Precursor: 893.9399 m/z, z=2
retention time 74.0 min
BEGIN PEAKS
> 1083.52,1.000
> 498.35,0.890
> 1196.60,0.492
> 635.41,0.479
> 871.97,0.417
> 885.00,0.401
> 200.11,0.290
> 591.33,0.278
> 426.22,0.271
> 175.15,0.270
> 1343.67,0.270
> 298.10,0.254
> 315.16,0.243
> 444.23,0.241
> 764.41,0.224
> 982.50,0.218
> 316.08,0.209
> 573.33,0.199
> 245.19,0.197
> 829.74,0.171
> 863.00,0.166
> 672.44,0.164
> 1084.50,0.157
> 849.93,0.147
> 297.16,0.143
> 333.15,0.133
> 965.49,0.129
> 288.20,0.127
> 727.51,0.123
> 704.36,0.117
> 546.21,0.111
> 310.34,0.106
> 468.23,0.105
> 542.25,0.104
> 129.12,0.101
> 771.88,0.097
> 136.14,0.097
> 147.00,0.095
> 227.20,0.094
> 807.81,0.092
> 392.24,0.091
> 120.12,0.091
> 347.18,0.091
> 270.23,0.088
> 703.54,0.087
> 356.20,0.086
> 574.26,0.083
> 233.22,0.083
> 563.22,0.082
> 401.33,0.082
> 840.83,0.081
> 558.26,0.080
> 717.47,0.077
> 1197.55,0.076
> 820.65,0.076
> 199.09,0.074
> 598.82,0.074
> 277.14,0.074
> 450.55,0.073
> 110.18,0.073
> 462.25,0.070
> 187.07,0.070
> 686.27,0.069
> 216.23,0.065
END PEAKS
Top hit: EDAQFITW[Dioxidation]EHPLIR 90%
Modifications: dioxidation on W8 | Molecular formula: C81H119N21O25 | Precursor error: -1.9 ppm | Cleavages seen: 12 of 13 | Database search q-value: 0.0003 | Order not shown by the fragments: E1-D2
Identified fragments:
imm. H: 110.18
imm. F: 120.12
y1: 175.15
b2-18: 227.20
b2: 245.19
y2-18: 270.23
y2: 288.20
b3-18: 298.10
b3: 316.08
y3: 401.33
b4-18: 426.22
b4: 444.23
y4: 498.35
y8(2+): 542.25
a5: 563.22
b5-18: 573.33
b5: 591.33
y9(2+): 598.82
y5: 635.41
y10(2+): 672.44
b6-18: 686.27
b6: 704.36
y11-18(2+): 727.51
y6: 764.41
y12(2+): 771.88
y13-18(2+): 820.65
p-18(2+): 885.00
y7-17: 965.49
y7: 982.50
y8: 1083.52
y8 M+1: 1084.50
y9: 1196.60
y9 M+1: 1197.55
y10: 1343.67

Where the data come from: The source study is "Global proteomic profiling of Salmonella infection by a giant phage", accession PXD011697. Sample details: organism: Salmonella enterica serovar Typhimurium; material: cells; medium: M9CA medium with glucose. Digestion was done with trypsin. For these measurements the instrument was Orbitrap Fusion Lumos. Fragments were measured at unit resolution, so match them within 0.5 m/z.